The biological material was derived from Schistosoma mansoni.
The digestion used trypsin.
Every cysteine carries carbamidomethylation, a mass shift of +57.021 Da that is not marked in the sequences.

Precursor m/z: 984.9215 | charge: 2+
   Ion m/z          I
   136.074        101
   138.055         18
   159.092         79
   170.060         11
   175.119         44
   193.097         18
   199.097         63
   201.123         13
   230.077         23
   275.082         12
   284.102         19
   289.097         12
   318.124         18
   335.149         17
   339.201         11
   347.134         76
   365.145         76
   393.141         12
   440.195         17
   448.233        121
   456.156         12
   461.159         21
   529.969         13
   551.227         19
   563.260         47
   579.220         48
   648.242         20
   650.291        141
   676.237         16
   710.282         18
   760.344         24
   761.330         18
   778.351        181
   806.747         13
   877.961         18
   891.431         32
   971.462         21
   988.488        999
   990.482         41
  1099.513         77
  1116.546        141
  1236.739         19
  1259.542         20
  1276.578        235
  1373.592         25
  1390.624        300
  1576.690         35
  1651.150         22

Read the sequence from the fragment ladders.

The precursor at m/z 984.9215, charge 2+, has a neutral mass of 1967.828 Da.

In the y series, reading runs from the C-terminus and begins at water plus a proton (19.018):
y1 175.119: +156.101 = R
y2 335.149: +160.030 = C(+57.02)
y3 448.233: +113.084 = L/I
y4 563.260: +115.027 = D
y5 650.291: +87.031 = S
y6 778.351: +128.060 = Q
y7 891.431: +113.080 = L/I
y8 988.488: +97.057 = P
y9 1116.546: +128.058 = Q
y10 1276.578: +160.032 = C(+57.02)
y11 1390.624: +114.046 = N
y12 1576.690: +186.066 = W
Between the last y ion and the whole peptide (MH+): 392.15 = a gap, left open

Take a proton (1.007) as the start and read the b series from the N-terminus:
b 230.077: +229.070 = a gap that fits D + N (order open)
b 393.141: +163.064 = Y
b 579.220: +186.079 = W

What the steps support is [229.070 Da]YWNCQPLQSDLCR; they leave the rest open. Read L as L or I.

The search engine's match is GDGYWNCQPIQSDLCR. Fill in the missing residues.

GDG accounts for the 229.070 gap (calc. 229.070).
Peptide mass: 1967.825 Da (calculated).

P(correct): 0.99
Labelled peaks:
136.074  imm Y
159.092  imm W
175.119  y1
230.077  b3
275.082  internal NC
289.097  internal CQ
318.124  y2-NH3
335.149  y2
339.201  internal QPI
365.145  a4
393.141  b4
448.233  y3
461.159  internal WNC
551.227  a5
563.260  y4
579.220  b5
650.291  y5
676.237  b6-NH3
760.344  y6-H2O
761.330  y6-NH3
778.351  y6
891.431  y7
971.462  y8-NH3
988.488  y8
1099.513  y9-NH3
1116.546  y9
1259.542  y10-NH3
1276.578  y10
1373.592  y11-NH3
1390.624  y11
1576.690  y12